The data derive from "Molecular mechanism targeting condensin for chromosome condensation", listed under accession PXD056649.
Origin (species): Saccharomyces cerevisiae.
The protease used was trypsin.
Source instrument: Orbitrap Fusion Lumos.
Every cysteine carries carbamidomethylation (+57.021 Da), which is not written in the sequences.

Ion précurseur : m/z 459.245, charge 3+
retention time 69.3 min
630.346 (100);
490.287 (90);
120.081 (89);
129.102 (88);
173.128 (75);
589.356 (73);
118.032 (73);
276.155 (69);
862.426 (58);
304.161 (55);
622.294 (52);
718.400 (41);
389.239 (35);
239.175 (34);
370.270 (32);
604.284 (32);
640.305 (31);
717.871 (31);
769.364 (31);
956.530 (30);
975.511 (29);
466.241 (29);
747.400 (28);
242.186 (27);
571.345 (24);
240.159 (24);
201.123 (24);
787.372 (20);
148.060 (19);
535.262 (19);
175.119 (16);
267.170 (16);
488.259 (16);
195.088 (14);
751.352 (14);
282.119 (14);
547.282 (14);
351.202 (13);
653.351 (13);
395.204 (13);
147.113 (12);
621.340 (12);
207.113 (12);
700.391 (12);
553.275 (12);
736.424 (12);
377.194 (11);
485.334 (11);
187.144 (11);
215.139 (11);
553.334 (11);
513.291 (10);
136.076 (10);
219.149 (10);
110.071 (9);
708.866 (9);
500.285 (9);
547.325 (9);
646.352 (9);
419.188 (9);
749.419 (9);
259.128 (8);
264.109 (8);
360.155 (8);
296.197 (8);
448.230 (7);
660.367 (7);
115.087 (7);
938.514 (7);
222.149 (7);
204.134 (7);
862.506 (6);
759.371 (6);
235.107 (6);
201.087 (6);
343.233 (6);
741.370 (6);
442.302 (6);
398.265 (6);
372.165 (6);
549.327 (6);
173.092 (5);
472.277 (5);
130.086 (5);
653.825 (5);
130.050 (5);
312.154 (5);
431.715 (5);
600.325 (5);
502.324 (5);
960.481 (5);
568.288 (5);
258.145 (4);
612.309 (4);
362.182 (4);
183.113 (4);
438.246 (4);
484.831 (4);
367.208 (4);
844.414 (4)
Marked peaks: 148.06 (y1 +E), 276.16 (y2 +K), 389.24 (y3 +L), 490.29 (y4 +T), 589.36 (y5 +V), 736.42 (y6 +F), 195.09 (b2 +GH), 282.12 (b3 +S), 395.20 (b4 +I), 466.24 (b5 +A), 553.28 (b6 +S), 640.31 (b7 +S), 787.37 (b8 +F), 130.05 (y1-H2O), 258.15 (y2-H2O), 259.13 (y2-NH3), 472.28 (y4-H2O), 571.35 (y5-H2O), 264.11 (b3-H2O), 377.19 (b4-H2O), 448.23 (b5-H2O), 535.26 (b6-H2O), 622.29 (b7-H2O), 769.36 (b8-H2O), 367.21 (a4), 438.25 (a5), 612.31 (a7), 343.23 (int TLK), 442.30 (int VTLK), 110.07 (imm(H)), 120.08 (imm(F))
Peptide candidates:
  GHSIASSFVTLKE (firm)
Formula: C61H98N16O20; Theoretical neutral mass: 1374.7143 Da; Backbone bonds with an ion: 11 of 12; Source protein: Glycerophosphocholine phosphodiesterase GDE1 (GDE1, Q02979); Position in protein: 1034-1046; Species: Saccharomyces cerevisiae; Specificity: one end was not made by the enzyme; Residues the ladder does not order: G1-H2